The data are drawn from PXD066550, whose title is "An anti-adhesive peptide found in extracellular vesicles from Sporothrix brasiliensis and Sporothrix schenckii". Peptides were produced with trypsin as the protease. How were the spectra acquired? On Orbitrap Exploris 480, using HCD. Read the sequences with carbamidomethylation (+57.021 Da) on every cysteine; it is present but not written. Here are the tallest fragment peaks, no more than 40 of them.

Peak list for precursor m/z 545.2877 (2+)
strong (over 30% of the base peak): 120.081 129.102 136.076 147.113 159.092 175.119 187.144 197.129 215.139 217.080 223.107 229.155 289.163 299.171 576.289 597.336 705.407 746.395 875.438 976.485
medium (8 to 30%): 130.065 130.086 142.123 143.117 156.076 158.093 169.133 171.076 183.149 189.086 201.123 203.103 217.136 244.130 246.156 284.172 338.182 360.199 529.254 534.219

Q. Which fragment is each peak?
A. 175.12 y1; 338.18 y2; 576.29 y4; 746.40 y6; 875.44 y7; 976.49 y8; 215.14 b2; 158.09 y1-NH3; 197.13 b2-H2O; 187.14 a2; 136.08 immonium Y

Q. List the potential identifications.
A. LTEGITHYR - near certain

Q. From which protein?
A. Vacuolar protein sorting/targeting protein 10 (VPS10, A0ABP0C6M1, Sporothrix eucalyptigena), residues 100 to 108.